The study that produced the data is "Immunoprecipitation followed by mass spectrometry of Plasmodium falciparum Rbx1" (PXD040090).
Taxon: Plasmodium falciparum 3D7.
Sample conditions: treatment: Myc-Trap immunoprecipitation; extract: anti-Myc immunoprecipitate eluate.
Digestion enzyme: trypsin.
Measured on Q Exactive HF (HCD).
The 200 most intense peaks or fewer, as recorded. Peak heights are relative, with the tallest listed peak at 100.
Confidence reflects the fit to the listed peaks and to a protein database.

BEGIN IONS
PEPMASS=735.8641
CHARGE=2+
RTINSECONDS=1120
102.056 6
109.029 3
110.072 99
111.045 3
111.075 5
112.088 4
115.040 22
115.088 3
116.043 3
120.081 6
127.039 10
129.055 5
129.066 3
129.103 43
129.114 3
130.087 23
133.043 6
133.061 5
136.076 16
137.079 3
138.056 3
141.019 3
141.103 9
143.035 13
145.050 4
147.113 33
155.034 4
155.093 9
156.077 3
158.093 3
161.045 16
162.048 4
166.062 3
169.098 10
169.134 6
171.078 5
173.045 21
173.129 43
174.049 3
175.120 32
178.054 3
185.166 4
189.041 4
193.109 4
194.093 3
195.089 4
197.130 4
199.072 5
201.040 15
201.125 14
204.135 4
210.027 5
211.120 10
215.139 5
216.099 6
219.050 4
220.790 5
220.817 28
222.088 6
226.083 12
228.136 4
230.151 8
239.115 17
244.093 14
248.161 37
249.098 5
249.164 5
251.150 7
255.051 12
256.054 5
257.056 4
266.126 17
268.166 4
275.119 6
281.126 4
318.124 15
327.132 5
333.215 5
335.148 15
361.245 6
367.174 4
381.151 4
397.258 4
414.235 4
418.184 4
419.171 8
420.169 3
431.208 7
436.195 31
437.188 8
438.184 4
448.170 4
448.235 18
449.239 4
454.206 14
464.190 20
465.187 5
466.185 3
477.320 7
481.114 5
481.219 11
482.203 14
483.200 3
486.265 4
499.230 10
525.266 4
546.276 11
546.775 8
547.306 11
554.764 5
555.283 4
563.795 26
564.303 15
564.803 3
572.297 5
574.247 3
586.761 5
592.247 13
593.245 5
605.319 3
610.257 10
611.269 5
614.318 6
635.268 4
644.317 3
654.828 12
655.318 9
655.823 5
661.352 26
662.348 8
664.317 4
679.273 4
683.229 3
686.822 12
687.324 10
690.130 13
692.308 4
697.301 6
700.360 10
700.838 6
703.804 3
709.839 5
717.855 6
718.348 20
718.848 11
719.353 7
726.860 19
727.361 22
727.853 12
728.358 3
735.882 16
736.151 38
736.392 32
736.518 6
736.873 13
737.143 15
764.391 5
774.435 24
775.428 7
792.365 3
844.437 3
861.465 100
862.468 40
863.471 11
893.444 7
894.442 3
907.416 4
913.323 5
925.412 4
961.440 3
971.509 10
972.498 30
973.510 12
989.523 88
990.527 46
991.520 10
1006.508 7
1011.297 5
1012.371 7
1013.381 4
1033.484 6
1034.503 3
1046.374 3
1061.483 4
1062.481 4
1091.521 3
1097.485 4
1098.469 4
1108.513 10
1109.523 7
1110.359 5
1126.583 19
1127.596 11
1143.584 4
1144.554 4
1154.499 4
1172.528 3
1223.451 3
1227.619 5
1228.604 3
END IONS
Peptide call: ENTHQSLNVLC[Carbamidomethyl]R, high
PTMs: carbamidomethylation on C11
Intensity explained: 47%
From protein: isoleucine--tRNA ligase (PF3D7_1332900, Q8IDZ9)
Protein positions: 932-943
Order not shown by the fragments: E1-N2
Fragment annotation:
175.12  y1 +R
335.15  y2 +C[Carbamidomethyl]
448.24  y3 +L
547.31  y4 +V
661.35  y5 +N
774.44  y6 +L
861.47  y7 +S
989.52  y8 +Q
1126.58  y9 +H
563.80  y9^2
1227.62  y10 +T
614.32  y10^2
244.09  b2 +EN
482.20  b4 +TH
610.26  b5 +Q
697.30  b6 +S
158.09  y1-NH3
318.12  y2-NH3
431.21  y3-NH3
644.32  y5-NH3
844.44  y7-NH3
971.51  y8-H2O
972.50  y8-NH3
486.27  y8-H2O^2
555.28  y9-NH3^2
605.32  y10-H2O^2
226.08  b2-H2O
327.13  b3-H2O
464.19  b4-H2O
592.25  b5-H2O
679.27  b6-H2O
792.37  b7-H2O
454.21  b8-NH3^2
102.06  a1
216.10  a2
726.86  prec-H2O^2
727.36  prec-NH3^2
173.13  internal-SL-CO
201.13  internal-SL
211.12  internal-TH-CO
228.14  internal-LN
239.12  internal-TH
266.13  internal-HQ
367.17  internal-THQ
414.24  internal-SLNV
481.22  internal-NTHQ
110.07  immonium H
112.09  immonium R-NH3
129.11  immonium R
133.04  immonium C(cam)
111.08  immonium H isotope
449.24  y3 isotope
593.25  b5-H2O isotope
862.47  y7 isotope
863.47  y7 2nd isotope
973.51  y8-NH3 isotope
990.53  y8 isotope
1127.60  y9 isotope